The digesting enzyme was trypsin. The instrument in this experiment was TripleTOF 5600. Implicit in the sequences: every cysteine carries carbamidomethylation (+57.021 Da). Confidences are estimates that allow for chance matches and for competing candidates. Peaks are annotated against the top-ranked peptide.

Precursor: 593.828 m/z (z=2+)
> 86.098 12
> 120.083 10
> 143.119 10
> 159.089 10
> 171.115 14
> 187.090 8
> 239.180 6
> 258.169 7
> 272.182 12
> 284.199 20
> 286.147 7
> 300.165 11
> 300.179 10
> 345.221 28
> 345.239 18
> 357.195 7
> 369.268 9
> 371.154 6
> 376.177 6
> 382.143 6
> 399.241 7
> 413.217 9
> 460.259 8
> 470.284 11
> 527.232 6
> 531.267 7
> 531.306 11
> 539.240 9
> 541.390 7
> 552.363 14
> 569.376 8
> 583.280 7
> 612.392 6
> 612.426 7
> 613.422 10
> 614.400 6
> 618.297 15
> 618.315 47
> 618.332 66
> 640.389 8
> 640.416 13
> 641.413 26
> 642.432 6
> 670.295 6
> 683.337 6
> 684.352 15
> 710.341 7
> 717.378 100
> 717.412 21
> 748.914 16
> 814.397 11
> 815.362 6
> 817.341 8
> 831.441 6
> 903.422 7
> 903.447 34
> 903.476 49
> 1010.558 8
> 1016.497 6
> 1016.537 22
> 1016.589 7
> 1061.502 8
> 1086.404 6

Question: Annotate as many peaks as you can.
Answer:
| m/z | ion |
|---|---|
| 86.098 | imm. L/I |
| 143.119 | a2 |
| 159.089 | imm. W |
| 171.115 | b2 |
| 284.199 | b3 |
| 345.221 | y3 |
| 399.241 | internal VLW |
| 460.259 | y4 |
| 470.284 | b4 |
| 618.315 | y6 |
| 717.378 | y7 |
| 903.476 | y8 |
| 1016.537 | y9 |

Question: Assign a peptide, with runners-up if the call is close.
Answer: AVLWVSADGLR
Reliability: 99%
Alternative assignments: none